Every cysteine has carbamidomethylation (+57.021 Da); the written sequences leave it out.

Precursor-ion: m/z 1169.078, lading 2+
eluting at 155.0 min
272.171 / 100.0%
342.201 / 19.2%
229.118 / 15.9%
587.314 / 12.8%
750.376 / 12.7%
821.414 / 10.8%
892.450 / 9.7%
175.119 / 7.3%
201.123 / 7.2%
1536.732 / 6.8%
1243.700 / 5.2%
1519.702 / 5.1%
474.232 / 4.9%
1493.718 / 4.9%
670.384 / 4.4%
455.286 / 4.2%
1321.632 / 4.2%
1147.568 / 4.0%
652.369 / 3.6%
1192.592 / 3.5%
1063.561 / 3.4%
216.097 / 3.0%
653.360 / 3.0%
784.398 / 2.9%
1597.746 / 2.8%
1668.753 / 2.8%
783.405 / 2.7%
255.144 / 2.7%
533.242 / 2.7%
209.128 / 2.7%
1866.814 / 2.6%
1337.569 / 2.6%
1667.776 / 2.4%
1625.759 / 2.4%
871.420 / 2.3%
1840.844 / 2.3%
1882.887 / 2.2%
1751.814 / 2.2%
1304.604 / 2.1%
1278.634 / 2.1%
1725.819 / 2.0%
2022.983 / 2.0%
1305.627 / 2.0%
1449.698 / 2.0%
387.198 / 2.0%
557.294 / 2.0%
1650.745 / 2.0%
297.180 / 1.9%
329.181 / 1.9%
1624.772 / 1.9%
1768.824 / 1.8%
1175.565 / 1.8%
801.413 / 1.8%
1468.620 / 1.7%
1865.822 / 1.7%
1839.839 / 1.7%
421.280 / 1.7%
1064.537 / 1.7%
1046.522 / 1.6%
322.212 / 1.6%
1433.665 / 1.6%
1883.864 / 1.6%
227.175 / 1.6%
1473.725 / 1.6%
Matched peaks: 175.119 [y1], 272.171 [y2], 387.198 [y3], 474.232 [y4], 587.314 [y5], 750.376 [y6], 821.414 [y7], 892.450 [y8], 1063.561 [y9], 1192.592 [y10], 1321.632 [y11], 1449.698 [y12], 1536.732 [y13], 1667.776 [y14], 1768.824 [y15], 229.118 [b2], 342.201 [b3], 455.286 [b4], 670.384 [b6], 801.413 [b7], 255.144 [y2-NH3], 1046.522 [y9-NH3], 1175.565 [y10-NH3], 1304.604 [y11-NH3], 1519.702 [y13-NH3], 1650.745 [y14-NH3], 1865.822 [y16-NH3], 652.369 [b6-H2O], 783.405 [b7-H2O], 784.398 [b7-NH3], 871.420 [b8-NH3], 201.123 [a2], 216.097 [int NT], 227.175 [int LL], 329.181 [int LNT], 1866.814 [y16-NH3 iso1]
Suggested sequence: DLLLNTMSQEEK(carb)AAYLSDPR (secure)
Mods: carbamylation on K12
Formula: C99H161N27O36S
Calculated monoisotopic mass: 2336.1318 Da
Bond coverage: 18 of 19
From protein: DNA-dependent protein kinase catalytic subunit (PRKDC, P78527)
Protein positions: 3814-3833
Precursor neutral mass: 2336.141 Da

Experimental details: Species: Homo sapiens. Experimental condition: strain: LoVo. The digesting enzyme was trypsin. Spectra were acquired by HCD fragmentation.